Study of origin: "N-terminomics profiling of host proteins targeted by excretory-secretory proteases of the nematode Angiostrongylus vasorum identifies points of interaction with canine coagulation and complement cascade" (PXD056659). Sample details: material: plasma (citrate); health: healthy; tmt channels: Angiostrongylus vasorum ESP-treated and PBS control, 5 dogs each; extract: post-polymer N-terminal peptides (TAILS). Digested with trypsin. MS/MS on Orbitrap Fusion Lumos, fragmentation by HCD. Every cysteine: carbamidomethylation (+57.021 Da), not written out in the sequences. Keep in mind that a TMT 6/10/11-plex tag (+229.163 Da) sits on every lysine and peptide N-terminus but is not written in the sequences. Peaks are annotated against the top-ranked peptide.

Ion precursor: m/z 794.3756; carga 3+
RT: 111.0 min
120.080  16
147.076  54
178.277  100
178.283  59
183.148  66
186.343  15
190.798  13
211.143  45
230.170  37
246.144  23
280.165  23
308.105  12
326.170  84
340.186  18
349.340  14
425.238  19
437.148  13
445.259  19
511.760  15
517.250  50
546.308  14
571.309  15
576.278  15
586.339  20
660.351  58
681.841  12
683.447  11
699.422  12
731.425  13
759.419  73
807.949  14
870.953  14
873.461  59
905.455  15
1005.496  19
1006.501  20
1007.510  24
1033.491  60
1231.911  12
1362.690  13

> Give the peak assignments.
326.17  internal PLD
759.42  b5
1033.49  b7
873.46  b6
660.35  b4
147.08  y1
230.17  intact tag
1007.51  a7 M+2
246.14  y2
1006.50  a7 M+1
425.24  internal PLDV
1005.50  a7
445.26  b2
340.19  internal PIE
120.08  immonium F
571.31  y5
546.31  b3
731.43  a5
437.15  internal ECF

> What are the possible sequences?
TNTNVNCPIECFMPLDVQ
Conf.: very strong

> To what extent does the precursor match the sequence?
Compared with the calculated m/z (794.3761), the error amounts to -0.6 ppm.

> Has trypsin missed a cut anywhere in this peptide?
Missed sites: 0.